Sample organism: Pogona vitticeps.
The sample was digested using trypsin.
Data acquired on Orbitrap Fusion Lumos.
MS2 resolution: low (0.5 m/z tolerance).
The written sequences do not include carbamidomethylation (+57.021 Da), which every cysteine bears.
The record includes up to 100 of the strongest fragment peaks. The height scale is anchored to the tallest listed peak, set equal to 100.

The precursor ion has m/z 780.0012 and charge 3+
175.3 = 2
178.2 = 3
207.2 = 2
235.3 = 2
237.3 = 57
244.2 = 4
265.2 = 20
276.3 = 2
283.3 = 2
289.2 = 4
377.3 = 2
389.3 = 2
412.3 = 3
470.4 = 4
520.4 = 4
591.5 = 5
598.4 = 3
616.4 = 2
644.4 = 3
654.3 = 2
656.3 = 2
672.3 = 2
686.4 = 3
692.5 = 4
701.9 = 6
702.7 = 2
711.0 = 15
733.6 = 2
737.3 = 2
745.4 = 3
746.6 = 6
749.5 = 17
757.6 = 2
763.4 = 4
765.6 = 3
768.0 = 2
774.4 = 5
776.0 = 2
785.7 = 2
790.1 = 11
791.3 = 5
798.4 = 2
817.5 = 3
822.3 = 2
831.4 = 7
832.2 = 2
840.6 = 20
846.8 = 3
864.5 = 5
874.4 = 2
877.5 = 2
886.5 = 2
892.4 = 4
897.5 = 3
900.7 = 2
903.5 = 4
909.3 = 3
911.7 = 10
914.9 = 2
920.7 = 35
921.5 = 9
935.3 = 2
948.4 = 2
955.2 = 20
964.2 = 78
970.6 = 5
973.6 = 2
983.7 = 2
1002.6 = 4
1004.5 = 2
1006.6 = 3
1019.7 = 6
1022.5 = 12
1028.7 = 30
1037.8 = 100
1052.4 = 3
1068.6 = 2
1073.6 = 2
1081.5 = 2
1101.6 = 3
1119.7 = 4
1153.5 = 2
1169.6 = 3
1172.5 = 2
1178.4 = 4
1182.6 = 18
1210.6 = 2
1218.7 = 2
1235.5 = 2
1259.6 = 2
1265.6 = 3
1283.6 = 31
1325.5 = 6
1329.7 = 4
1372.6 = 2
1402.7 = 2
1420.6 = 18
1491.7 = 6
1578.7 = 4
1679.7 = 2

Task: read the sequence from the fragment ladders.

The precursor appears at m/z 780.0012 with charge 3+; its neutral mass is 2336.982 Da.

y ions in order from the C-terminus, measured from water plus a proton (19.018):
y2 276.3: +257.3 = a gap consistent with A + W, or C(+57.02) + P, or E + K/Q, or R + T
y3 389.3: +113.0 = L/I
y4 520.4: +131.1 = M
y5 591.5: +71.1 = A
y6 692.5: +101.0 = T
y7 749.5: +57.0 = G
y8 864.5: +115.0 = D
y9 921.5: +57.0 = G
y10 1022.5: +101.0 = T
y11 1182.6: +160.1 = C(+57.02)
y12 1283.6: +101.0 = T
y13 1420.6: +137.0 = H
y14 1491.7: +71.1 = A
y15 1578.7: +87.0 = S
y16 1679.7: +101.0 = T
MH+ minus the last y ion: 658.3 = a gap, not read here

b ions: N-terminus first, starting mass one proton (1.007):
b2 265.2: +264.2 = a gap consistent with T + Y
b3 412.3: +147.1 = F

Across the two ladders, b 412.3 to the complement of y 1679.7: 247.0 = a gap consistent with C(+57.02) + S

Combined: <gap 264.2>F<gap 247.0>TSAHTCTGDGTAML<gap 257.3>. These steps give only the mass of each gap. L is written for L/I.

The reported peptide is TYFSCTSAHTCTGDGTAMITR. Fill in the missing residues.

TY weighs 264.111, for the gap of 264.2.
SC[+57.0215] weighs 247.063, for the gap of 247.0.
TR weighs 257.149, for the gap of 257.3.
Whole peptide: calculated 2336.982 Da, measured 2336.982.

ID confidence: near certain, 99%
Annotated peaks: 276.3 = y2 +TR | 389.3 = y3 +I | 520.4 = y4 +M | 591.5 = y5 +A | 692.5 = y6 +T | 749.5 = y7 +G | 864.5 = y8 +D | 921.5 = y9 +G | 1022.5 = y10 +T | 1182.6 = y11 +C | 1283.6 = y12 +T | 1420.6 = y13 +H | 711.0 = y13++ | 1491.7 = y14 +A | 1578.7 = y15 +S | 790.1 = y15++ | 1679.7 = y16 +T | 840.6 = y16++ | 920.7 = y17++ +C | 964.2 = y18++ +S | 1037.8 = y19++ +F | 265.2 = b2 +TY | 412.3 = b3 +F | 903.5 = y9-H2O | 1265.6 = y12-H2O | 1402.7 = y13-H2O | 911.7 = y17-H2O++ | 955.2 = y18-H2O++ | 1028.7 = y19-H2O++ | 237.3 = a2